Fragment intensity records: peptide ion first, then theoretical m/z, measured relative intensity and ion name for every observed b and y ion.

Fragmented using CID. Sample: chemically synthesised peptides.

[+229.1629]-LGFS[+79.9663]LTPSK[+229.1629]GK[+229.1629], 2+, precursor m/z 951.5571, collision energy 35
343.254 7.0 = b1
376.276 7.0 = y1
400.276 2.0 = b2
433.297 5.0 = y2
547.344 4.0 = b3
714.343 2.0 = b4
735.412 2.0 = b9^2
751.923 1.0 = y9^2
763.923 100.0 = b10^2
780.434 5.0 = y10^2
790.555 8.0 = y3
827.427 2.0 = b5
877.587 5.0 = y4
928.474 8.0 = b6
974.640 33.0 = y5
1075.688 8.0 = y6
1188.772 12.0 = y7
1355.770 1.0 = y8
1469.817 1.0 = b9
1526.838 1.0 = b10
1559.860 1.0 = y10

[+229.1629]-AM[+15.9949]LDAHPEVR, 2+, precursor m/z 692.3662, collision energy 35
274.187 9.0 = y2
301.207 6.0 = b1
403.230 1.0 = y3
412.206 1.0 = y7^2
442.729 2.0 = b6^2
448.243 5.0 = b2
500.283 20.0 = y4
542.266 1.0 = y9^2
555.776 7.0 = b8^2
561.327 6.0 = b3
605.310 7.0 = b9^2
637.342 13.0 = y5
676.354 71.0 = b4
708.379 100.0 = y6
747.391 4.0 = b5
823.406 6.0 = y7
884.450 22.0 = b6
936.490 6.0 = y8
1083.525 7.0 = y9
1110.545 11.0 = b8
1209.614 14.0 = b9

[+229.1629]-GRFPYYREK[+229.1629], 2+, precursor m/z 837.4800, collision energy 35
287.192 5.0 = b1
344.211 1.7 = b4^2
376.276 100.0 = y1
425.742 5.0 = b5^2
443.293 45.0 = b2
505.318 30.0 = y2
507.274 3.3 = b6^2
585.325 30.0 = b7^2
590.361 20.0 = b3
616.337 3.3 = y7^2
649.846 80.0 = b8^2
661.419 15.0 = y3
687.414 8.3 = b4
694.388 13.3 = y8^2
824.483 11.7 = y4
850.477 6.7 = b5
1013.541 15.0 = b6
1084.599 85.0 = y6
1169.642 53.3 = b7
1231.667 68.3 = y7
1298.684 25.0 = b8